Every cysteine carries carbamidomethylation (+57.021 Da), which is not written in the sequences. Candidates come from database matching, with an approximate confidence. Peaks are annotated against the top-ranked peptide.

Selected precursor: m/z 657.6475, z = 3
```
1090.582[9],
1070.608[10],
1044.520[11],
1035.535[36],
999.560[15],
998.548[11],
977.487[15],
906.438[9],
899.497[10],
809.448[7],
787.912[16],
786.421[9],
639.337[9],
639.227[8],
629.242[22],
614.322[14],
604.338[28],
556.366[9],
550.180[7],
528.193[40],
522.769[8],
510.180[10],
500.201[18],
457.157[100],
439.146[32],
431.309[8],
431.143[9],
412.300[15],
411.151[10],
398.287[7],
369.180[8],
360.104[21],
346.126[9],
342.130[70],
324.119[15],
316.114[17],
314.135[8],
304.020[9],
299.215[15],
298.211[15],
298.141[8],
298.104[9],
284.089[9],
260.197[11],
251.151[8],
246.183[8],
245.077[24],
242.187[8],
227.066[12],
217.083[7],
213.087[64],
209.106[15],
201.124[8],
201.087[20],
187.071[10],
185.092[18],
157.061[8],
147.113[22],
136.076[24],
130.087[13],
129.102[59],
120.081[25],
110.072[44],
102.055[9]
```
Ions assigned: 147.113 (y1+ +K) | 260.197 (y2+ +L) | 639.337 (y5+ +ESY) | 809.448 (y7+ +AV) | 1035.535 (y9+ +PE) | 129.102 (y1-H2O+) | 130.087 (y1-NH3+) | 242.187 (y2-H2O+) | 102.055 (immonium E) | 136.076 (immonium Y)
Top hit: SDM[Oxidation]TDELKPEAVESYLK, probability 90%
Modifications: oxidation on M3 | Elemental formula: C84H135N19O33S | Theoretical neutral mass: 1969.9190 Da | From protein: 3-oxoacyl-[acyl-carrier-protein] reductase (fabG, A0AAI8MLH5) | Protein positions: 190-206 | Taxon: Helicobacter cinaedi | Measured neutral mass: 1969.921 Da

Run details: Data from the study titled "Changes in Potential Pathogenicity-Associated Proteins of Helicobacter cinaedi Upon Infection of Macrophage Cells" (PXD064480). In terms of species, the sample is from Helicobacter cinaedi CCUG 18818 = ATCC BAA-847. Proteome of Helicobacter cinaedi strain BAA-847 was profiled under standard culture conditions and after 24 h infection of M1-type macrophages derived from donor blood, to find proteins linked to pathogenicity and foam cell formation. Proteins were proteolysed with trypsin. MS instrument: Q Exactive HF.